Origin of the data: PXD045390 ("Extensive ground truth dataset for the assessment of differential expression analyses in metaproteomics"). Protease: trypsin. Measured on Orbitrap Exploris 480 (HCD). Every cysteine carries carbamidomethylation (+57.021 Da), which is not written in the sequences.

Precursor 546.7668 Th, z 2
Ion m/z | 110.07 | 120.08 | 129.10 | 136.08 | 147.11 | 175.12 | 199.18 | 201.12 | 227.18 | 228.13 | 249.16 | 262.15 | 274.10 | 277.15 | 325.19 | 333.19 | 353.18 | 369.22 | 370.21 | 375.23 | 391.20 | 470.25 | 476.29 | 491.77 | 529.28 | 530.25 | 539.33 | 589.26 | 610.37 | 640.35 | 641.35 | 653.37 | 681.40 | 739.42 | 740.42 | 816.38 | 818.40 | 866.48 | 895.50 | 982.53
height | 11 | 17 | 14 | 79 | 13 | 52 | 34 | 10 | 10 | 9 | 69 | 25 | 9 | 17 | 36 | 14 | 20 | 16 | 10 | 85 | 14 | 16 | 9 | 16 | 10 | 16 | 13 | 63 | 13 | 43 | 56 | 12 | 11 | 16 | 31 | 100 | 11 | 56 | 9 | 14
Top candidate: YLGGIPDDSR
Probability: 99%
Monoisotopic mass: 1091.5247 Da
Backbone bonds with an ion: 5 of 9
Neutral mass: 1091.519 Da
Residues the ladder does not order: Y1-L2, P6-D8
Peaks accounted for:
- y_8, 816.38
- Imm-Y, 136.08
- a_2, 249.16
- y_5, 589.26
- y_1, 175.12
- internal-GGIP, 325.19
- y_2, 262.15
- b_2, 277.15
- b_4, 391.20
- internal-LGG, 228.13
Likely also present: ILGGAAAAVPPR [z=2] - b_2 227.18, y_3 369.22, y_5 539.33, y_6 610.37, y_7 681.40, y_10 866.48